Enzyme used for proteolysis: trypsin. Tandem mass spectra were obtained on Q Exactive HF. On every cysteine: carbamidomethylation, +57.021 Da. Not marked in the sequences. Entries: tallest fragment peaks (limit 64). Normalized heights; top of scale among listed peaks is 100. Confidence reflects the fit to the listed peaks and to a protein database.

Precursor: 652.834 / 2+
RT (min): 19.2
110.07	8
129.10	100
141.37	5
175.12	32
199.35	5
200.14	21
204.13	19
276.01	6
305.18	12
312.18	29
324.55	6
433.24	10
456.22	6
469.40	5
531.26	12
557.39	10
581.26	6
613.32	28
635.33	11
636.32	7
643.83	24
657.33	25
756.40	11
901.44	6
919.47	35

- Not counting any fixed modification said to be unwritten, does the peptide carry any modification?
  None.

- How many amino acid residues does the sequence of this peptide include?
  13 residues long.

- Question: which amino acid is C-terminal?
  K (lysine).

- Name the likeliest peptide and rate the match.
  EGAKYVSHGATGK
Estimated confidence: 99%
Runners-up: none

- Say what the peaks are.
  110.07 imm(H); 129.10 y1-18; 204.13 y2; 305.18 y3; 433.24 y5; 456.22 b9-18^2; 531.26 b5-18; 643.83 p-18^2; 657.33 y7; 756.40 y8; 901.44 y9-18; 919.47 y9

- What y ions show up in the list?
  y2, y3, y5, y7, y8 and y9.

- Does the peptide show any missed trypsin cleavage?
  No cut occurred after K4, so the count is 1.